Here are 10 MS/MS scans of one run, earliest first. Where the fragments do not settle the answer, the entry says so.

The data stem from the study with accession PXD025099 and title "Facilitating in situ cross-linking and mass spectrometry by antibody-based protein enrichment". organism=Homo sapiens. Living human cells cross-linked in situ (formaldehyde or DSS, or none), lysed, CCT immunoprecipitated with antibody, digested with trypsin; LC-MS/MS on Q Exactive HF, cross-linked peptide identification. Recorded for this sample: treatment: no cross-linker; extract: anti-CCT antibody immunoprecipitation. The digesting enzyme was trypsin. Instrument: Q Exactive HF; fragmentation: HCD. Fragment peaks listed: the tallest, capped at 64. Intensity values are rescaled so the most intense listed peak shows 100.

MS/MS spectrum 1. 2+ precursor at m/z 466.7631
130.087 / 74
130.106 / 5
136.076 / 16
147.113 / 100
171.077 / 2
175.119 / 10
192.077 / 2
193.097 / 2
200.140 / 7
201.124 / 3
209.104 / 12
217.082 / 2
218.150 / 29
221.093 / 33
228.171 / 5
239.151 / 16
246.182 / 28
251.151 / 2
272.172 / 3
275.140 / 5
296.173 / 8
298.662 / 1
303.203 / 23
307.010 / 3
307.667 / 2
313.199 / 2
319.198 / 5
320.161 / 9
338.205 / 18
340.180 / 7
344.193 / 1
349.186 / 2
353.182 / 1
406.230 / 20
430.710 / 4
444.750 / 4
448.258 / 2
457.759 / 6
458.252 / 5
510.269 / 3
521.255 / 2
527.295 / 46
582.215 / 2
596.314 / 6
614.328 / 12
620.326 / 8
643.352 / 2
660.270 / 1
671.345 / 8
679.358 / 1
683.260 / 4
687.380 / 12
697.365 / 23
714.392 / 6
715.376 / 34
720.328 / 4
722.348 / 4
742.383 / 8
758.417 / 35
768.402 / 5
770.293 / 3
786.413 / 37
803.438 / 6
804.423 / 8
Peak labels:
147.113 y1
218.150 y2
319.198 y3
406.230 y4
521.255 y5
620.326 y6
313.199 b2
527.295 b4
614.328 b5
307.667 b5^2
715.376 b6
786.413 b7
130.087 y1-NH3
200.140 y2-H2O
201.124 y2-NH3
758.417 y7-H2O
296.173 b2-NH3
510.269 b4-NH3
596.314 b5-H2O
298.662 b5-H2O^2
697.365 b6-H2O
349.186 b6-H2O^2
768.402 b7-H2O
687.380 a6
457.759 p-H2O^2
458.252 p-NH3^2
Best candidate: [Carbamidomethyl]-VRVDSTAK [fair, 75%]

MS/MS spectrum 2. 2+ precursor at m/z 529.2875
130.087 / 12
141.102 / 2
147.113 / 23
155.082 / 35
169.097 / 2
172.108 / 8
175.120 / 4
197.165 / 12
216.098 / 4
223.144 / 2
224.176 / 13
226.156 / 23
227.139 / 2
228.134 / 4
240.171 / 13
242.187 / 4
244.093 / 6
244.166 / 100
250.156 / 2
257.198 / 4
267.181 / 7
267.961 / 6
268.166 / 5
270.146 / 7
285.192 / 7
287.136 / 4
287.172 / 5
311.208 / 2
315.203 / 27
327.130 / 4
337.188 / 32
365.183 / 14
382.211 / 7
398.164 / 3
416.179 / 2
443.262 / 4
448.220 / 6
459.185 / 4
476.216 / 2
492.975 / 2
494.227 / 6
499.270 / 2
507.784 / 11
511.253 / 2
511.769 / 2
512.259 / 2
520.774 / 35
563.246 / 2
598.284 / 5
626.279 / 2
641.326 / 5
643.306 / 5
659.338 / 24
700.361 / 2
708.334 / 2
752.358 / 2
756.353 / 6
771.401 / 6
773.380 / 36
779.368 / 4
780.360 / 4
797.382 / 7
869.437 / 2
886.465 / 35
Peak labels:
147.113 y1
244.166 y2
315.203 y3
443.262 y4
659.338 y6
773.380 y7
886.465 y8
172.108 b1
285.192 b2
130.087 y1-NH3
226.156 y2-H2O
227.139 y2-NH3
641.326 y6-H2O
756.353 y7-NH3
869.437 y8-NH3
267.181 b2-H2O
268.166 b2-NH3
382.211 b3-NH3
511.253 b4-NH3
598.284 b5-NH3
797.382 b7-NH3
257.198 a2
520.774 p-NH3^2
141.102 internal AP-CO
169.097 internal AP
216.098 internal SQ
228.134 internal LN
244.093 internal NE
287.136 internal SQA
416.179 internal ESQA
459.185 internal NESQ
Best candidate: [Carbamyl]-KLNESQAPK [good, 90%]
Precursor mass error: +3.8 ppm | Organism: Staphylococcus aureus | Order taken from the database: E4-S5

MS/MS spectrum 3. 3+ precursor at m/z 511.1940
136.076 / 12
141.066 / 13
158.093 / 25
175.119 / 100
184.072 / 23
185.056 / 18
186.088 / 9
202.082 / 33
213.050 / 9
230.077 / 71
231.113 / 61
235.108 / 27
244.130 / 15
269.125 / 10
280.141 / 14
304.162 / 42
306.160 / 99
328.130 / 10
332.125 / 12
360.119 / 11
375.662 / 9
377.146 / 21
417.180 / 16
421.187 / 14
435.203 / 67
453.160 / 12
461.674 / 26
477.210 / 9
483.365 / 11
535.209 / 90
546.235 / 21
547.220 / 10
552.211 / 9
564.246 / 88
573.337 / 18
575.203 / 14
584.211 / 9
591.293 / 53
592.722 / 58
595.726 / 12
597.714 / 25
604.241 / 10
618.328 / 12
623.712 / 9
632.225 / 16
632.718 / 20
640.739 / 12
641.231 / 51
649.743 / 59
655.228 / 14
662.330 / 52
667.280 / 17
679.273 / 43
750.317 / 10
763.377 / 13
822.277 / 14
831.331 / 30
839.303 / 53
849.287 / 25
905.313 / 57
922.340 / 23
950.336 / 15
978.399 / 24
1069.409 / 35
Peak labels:
175.119 y1
304.162 y2
435.203 y3
564.246 y4
679.273 y5
839.303 y6
186.088 b2
546.235 y4-H2O
547.220 y4-NH3
822.277 y6-NH3
158.093 a2
377.146 internal NDF
Best candidate: [Carbamidomethyl]-GANDFMC[Carbamidomethyl]DEMER [fair, 70%]

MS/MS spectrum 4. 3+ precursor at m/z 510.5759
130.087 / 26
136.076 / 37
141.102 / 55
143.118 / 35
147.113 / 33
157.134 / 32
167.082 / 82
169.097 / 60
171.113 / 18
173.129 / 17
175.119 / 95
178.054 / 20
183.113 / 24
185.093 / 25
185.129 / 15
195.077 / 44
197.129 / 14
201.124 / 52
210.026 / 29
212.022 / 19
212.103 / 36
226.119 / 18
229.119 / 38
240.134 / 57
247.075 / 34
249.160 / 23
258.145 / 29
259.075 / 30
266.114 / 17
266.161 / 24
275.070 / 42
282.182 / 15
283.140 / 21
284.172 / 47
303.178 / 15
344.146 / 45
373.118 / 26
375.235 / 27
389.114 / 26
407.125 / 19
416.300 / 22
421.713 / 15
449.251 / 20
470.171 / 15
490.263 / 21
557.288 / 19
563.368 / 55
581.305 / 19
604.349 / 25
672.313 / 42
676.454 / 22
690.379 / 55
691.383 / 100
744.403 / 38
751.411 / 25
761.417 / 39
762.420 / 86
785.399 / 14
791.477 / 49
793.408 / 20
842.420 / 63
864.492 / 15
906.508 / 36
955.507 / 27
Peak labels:
147.113 y1
284.172 y2
557.288 y4
672.313 y5
785.399 y6
842.420 y7
421.713 y7^2
955.507 y8
407.125 b3
130.087 y1-NH3
266.161 y2-H2O
275.070 b2-H2O
389.114 b3-H2O
Best candidate: EM[Dioxidation]NPALGIDC[Carbamidomethyl]LHK [good, 90%]
Precursor mass error: +2.9 ppm | Organism: Homo sapiens | Order taken from the database: E1-N3, P4-A5, C10-L11

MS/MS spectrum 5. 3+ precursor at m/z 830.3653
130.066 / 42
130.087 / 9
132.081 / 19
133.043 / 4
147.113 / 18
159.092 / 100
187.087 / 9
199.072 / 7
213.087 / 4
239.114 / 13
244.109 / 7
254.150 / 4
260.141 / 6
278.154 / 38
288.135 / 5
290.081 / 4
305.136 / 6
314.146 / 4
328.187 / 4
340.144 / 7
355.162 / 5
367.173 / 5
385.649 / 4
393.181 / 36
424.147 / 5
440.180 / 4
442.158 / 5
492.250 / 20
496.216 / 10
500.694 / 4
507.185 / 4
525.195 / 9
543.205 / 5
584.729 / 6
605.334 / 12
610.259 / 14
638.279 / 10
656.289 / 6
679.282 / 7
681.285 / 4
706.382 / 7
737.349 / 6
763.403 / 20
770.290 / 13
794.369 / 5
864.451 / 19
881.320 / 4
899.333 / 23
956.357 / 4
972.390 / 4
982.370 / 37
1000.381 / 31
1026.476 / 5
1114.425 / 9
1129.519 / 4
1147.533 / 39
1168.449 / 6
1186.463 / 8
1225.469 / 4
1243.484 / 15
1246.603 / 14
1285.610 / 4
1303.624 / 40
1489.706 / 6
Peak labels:
147.113 y1
278.154 y2
393.181 y3
492.250 y4
605.334 y5
706.382 y6
763.403 y7
864.451 y8
1147.533 y11
1246.603 y12
1303.624 y13
1489.706 y14
239.114 b2
367.173 b3
496.216 b4
610.259 b5
770.290 b6
385.649 b6^2
899.333 b7
1000.381 b8
500.694 b8^2
1186.463 b9
1243.484 b10
130.087 y1-NH3
260.141 y2-H2O
1129.519 y11-H2O
1285.610 y13-H2O
881.320 b7-H2O
982.370 b8-H2O
1168.449 b9-H2O
584.729 b9-H2O^2
1225.469 b10-H2O
972.390 a8
244.109 internal WG
288.135 internal TW
290.081 internal C[Carbamidomethyl]E
328.187 internal LVD
133.043 Imm-C(cam)
159.092 Imm-W
Best candidate: HTQENC[Carbamidomethyl]ETWGVN[Ammonia-loss]GETGTLVDMK [fair, 70%]

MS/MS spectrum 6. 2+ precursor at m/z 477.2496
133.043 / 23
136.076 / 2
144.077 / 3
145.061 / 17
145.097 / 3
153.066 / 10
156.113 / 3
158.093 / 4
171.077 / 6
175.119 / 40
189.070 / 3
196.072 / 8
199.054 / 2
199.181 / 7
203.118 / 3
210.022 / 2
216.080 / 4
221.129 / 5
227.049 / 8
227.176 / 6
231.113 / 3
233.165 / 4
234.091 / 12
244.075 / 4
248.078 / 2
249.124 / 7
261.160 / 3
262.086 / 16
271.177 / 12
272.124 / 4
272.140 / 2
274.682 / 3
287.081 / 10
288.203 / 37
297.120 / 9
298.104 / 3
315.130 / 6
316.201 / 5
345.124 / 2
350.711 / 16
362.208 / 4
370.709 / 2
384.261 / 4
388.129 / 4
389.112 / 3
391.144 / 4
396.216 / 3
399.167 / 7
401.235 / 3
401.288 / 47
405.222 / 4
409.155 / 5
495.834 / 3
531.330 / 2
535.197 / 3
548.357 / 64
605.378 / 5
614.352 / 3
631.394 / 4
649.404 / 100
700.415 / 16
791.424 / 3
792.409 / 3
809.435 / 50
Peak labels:
175.119 y1
288.203 y2
401.288 y3
548.357 y4
274.682 y4^2
649.404 y5
809.435 y6
405.222 y6^2
145.061 b1
158.093 y1-NH3
271.177 y2-NH3
384.261 y3-NH3
531.330 y4-NH3
631.394 y5-H2O
316.201 y5-H2O^2
791.424 y6-H2O
792.409 y6-NH3
396.216 y6-H2O^2
287.081 b2-H2O
388.129 b3-H2O
535.197 b4-H2O
199.181 internal IL-CO
221.129 internal TF-CO
227.176 internal IL
231.113 internal TF-H2O
233.165 internal FI-CO
234.091 internal C[Carbamidomethyl]T-CO
244.075 internal C[Carbamidomethyl]T-H2O
249.124 internal TF
261.160 internal FI
262.086 internal C[Carbamidomethyl]T
362.208 internal TFI
391.144 internal C[Carbamidomethyl]TF-H2O
409.155 internal C[Carbamidomethyl]TF
133.043 Imm-C(cam)
Best candidate: [Carbamyl]-TC[Carbamidomethyl]TFILR [good, 90%]
Precursor mass error: +4.8 ppm | Organism: Homo sapiens | Order taken from the database: none

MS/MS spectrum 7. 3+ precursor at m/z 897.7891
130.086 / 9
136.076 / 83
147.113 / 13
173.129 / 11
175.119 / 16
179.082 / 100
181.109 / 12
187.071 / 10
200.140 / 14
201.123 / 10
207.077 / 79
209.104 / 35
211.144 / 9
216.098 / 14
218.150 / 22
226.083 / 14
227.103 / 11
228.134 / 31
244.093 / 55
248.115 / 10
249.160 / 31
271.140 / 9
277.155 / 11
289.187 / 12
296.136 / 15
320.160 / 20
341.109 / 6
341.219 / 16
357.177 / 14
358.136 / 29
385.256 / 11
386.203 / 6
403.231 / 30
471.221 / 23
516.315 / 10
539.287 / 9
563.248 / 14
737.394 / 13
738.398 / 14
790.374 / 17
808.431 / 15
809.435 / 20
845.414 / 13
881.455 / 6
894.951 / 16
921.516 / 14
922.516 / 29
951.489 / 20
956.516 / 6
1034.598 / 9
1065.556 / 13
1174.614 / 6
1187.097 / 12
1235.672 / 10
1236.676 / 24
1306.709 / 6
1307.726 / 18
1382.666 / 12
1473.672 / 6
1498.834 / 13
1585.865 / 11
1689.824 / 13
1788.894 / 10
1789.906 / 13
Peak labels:
147.113 y1
218.150 y2
289.187 y3
403.231 y4
516.315 y5
1689.824 y15
845.414 y15^2
1788.894 y16
894.951 y16^2
951.489 y17^2
207.077 b1
320.160 b2
563.248 b4
790.374 b6
130.086 y1-NH3
200.140 y2-H2O
201.123 y2-NH3
386.203 y4-NH3
179.082 a1
216.098 internal NT
226.083 internal NE-H2O
228.134 internal IN
244.093 internal NE
341.219 internal NLI
357.177 internal INE
358.136 internal NEN
471.221 internal INEN
136.076 Imm-Y
1789.906 y16 isotope
Best candidate: [Carbamyl]-YINENLIVNTDELGRDC[Carbamidomethyl]LINAAK [good, 90%]
Precursor mass error: +4.5 ppm | Organism: Homo sapiens | Order taken from the database: N3-E4, N5-L6, N9-L18

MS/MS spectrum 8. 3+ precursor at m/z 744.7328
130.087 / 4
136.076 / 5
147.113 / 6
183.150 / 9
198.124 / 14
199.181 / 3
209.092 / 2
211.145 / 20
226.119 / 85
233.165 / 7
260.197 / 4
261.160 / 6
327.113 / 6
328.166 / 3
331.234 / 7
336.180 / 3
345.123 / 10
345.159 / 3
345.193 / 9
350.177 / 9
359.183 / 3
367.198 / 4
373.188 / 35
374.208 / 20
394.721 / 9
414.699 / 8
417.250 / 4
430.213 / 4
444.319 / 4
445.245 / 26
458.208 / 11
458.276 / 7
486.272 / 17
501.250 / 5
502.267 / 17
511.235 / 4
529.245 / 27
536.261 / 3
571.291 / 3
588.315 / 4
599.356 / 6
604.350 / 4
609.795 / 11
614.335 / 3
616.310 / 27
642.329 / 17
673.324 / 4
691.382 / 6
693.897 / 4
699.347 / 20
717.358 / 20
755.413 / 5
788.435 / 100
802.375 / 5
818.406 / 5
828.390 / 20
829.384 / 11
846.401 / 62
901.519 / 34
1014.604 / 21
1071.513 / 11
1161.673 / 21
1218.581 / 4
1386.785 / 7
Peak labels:
147.113 y1
260.197 y2
901.519 y8
1014.604 y9
1161.673 y10
1071.513 b9
1218.581 b10
130.087 y1-NH3
Best candidate: [Carbamidomethyl]-ELLAVAC[Carbamidomethyl]EQFLGKNVQDIK [speculative, 35%]

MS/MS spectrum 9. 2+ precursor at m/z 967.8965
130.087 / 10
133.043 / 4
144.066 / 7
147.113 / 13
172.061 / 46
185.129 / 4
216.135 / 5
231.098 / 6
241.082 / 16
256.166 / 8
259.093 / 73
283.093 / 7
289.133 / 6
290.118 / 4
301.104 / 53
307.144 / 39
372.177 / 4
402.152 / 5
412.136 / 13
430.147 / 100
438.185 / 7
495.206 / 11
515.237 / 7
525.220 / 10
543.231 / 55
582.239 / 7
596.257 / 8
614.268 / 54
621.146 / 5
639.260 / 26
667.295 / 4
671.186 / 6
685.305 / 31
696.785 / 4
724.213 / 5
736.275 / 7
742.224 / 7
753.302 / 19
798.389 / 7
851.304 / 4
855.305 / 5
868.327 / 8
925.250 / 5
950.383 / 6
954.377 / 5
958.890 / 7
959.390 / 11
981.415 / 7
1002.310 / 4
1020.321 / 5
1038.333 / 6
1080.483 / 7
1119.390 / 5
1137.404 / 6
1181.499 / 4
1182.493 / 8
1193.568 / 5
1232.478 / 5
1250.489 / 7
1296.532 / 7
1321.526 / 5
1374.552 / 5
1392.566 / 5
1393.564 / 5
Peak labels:
147.113 y1
307.144 y2
438.185 y3
495.206 y4
582.239 y5
639.260 y6
753.302 y7
868.327 y8
1182.493 b11
1296.532 b12
130.087 y1-NH3
289.133 y2-H2O
290.118 y2-NH3
736.275 y7-NH3
525.220 y10-NH3^2
950.383 b9-H2O
958.890 p-H2O^2
959.390 p-NH3^2
256.166 internal IAA
133.043 Imm-C(cam)
Best candidate: MDDDIAALVVDNGSGMC[Carbamidomethyl]K with an aluminium ion in place of three protons (+23.958 Da) (unlocalised) [tentative, 40%]

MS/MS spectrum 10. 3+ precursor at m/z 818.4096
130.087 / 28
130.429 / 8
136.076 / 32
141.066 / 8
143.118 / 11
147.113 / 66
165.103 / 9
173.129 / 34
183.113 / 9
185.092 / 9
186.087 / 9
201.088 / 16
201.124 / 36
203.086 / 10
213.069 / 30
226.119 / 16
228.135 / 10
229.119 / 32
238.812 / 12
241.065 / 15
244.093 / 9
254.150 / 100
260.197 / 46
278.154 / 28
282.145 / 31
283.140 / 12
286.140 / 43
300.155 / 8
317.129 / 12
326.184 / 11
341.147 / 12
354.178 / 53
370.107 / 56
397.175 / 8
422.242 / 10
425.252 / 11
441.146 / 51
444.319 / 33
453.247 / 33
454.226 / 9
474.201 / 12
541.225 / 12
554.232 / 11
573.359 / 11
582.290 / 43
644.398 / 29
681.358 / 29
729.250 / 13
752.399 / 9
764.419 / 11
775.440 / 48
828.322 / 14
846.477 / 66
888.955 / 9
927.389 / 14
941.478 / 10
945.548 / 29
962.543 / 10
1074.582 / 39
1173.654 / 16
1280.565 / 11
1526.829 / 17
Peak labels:
147.113 y1
260.197 y2
444.319 y4
573.359 y5
644.398 y6
775.440 y7
846.477 y8
945.548 y9
1074.582 y10
1173.654 y11
1526.829 y16
282.145 b3
397.175 b4
729.250 b7
828.322 b8
927.389 b9
1280.565 b14
130.087 y1-NH3
141.066 a2
254.150 a3
186.087 internal GAG
201.088 internal AE
201.124 internal ID-CO
203.086 internal AM
226.119 internal PGA
228.135 internal GAV
229.119 internal ID
283.140 internal PGAG
300.155 internal AID
317.129 internal GC[Carbamidomethyl]V
354.178 internal PGAGA
453.247 internal PGAGAV
Best candidate: N[Ammonia-loss]AIDDGC[Carbamidomethyl]VVPGAGAVEVAMAEALIK [fair, 65%]